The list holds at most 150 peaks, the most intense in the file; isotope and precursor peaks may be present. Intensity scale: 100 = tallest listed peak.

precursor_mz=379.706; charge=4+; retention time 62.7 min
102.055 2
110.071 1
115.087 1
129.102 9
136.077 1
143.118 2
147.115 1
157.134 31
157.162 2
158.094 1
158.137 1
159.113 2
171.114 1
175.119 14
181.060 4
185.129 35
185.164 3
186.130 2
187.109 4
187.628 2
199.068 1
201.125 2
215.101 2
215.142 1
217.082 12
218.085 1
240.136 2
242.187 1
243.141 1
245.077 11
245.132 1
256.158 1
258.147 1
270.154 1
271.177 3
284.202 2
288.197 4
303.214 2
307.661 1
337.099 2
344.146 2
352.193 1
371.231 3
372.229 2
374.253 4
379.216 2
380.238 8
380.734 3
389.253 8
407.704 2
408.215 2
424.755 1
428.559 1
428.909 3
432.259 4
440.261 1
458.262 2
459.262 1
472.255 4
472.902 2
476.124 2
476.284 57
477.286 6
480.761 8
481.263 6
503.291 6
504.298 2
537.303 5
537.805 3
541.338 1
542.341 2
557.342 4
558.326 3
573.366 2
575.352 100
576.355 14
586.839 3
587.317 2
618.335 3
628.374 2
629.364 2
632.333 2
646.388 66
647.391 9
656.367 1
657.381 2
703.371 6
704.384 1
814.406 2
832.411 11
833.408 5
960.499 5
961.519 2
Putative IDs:
#1 VDEVIKEAEEAKR [99%]
Calculated monoisotopic mass: 1514.7940 Da
Intensity explained: 19%
Bonds covered: 11 of 12
Neutral mass: 1514.795 Da
Residues the ladder does not order: V1-D2
Ions assigned: imm(E) = 102.055, y1-NH3 = 158.094, y1 = 175.119, a2 = 187.109, y3²⁺ = 187.628, b2 = 215.101, y4-H2O²⁺ = 243.141, y2 = 303.214, y5-H2O²⁺ = 307.661, b3 = 344.146, y6²⁺ = 352.193, y3 = 374.253, y7-H2O²⁺ = 407.704, y8-NH3²⁺ = 472.255, y8²⁺ = 480.761, y8²⁺ isotope = 481.263, y4 = 503.291, y4 isotope = 504.298, y9²⁺ = 537.303, y9²⁺ isotope = 537.805, y10²⁺ = 586.839, y5 = 632.333, y6 = 703.371, y7-H2O = 814.406, y7 = 832.411, y7 isotope = 833.408, y8 = 960.499

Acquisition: Sample details: organism: Saccharomyces cerevisiae. Digestion of the proteins employed trypsin. Frag. method: HCD.